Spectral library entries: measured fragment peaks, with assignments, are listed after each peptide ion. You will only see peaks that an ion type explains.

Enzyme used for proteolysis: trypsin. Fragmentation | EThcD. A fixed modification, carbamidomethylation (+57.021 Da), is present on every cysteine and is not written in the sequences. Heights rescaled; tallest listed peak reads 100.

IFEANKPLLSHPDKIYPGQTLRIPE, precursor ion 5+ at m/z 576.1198
<peaks>
762.7618:100 [z20³⁺]
592.3083:78 [c5]
867.4694:51 [z23³⁺]
756.4098:36 [c20³⁺]
800.7760:32 [z21³⁺]
824.4554:25 [z22³⁺]
722.7271:25 [c19³⁺]
740.9018:23 [c13²⁺ 13C]
574.3295:22 [c15³⁺]
680.0416:21 [c18³⁺]
407.2284:20 [c3]
699.8968:19 [z12²⁺]
655.3580:17 [b17³⁺]
650.0190:17 [z17³⁺]
740.4007:17 [c13²⁺]
557.3158:16 [b10²⁺]
478.2658:16 [c4]
1157.6056:16 [z10]
930.5385:16 [c8]
572.9150:16 [parent-NH3⁵⁺ 13C]
611.3619:15 [z5]
572.5180:15 [parent-H2O⁵⁺]
572.7179:15 [parent-NH3⁵⁺]
840.4705:15 [z7]
661.0345:14 [c17³⁺]
683.3890:14 [c12²⁺ 13C]
860.9894:13 [c15²⁺]
261.1593:13 [b2]
682.8876:11 [c12²⁺]
233.1645:11 [a2]
817.4554:10 [c7]
587.3190:9 [y10²⁺]
</peaks>
Probability correct: 99%

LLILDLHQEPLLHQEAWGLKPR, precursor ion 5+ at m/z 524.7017
<peaks>
1062.5824:100 [c18²⁺]
1034.0717:100 [c17²⁺]
703.0490:74 [b18³⁺]
595.9883:72 [z15³⁺]
941.5323:71 [c16²⁺ 13C]
227.1750:70 [b2]
679.3694:69 [z17³⁺]
835.5386:68 [c7]
821.4686:68 [c21³⁺]
840.9908:65 [c14²⁺]
963.5964:56 [c8]
604.0120:55 [c15³⁺]
746.4153:53 [c19³⁺]
941.0308:50 [c16²⁺]
1119.1256:48 [c19²⁺]
199.1801:47 [a2]
611.3274:47 [y10²⁺]
585.3967:46 [c5]
717.7083:46 [z18³⁺]
689.7158:46 [c17³⁺]
698.4784:43 [c6]
470.3692:42 [c4]
1414.8601:41 [c12-H]
793.1002:40 [z20³⁺]
482.3024:39 [c8²⁺]
</peaks>
Probability correct: 85%
Alternatives: LLLLDLHQEPLLHQEAWGLKPR [10%]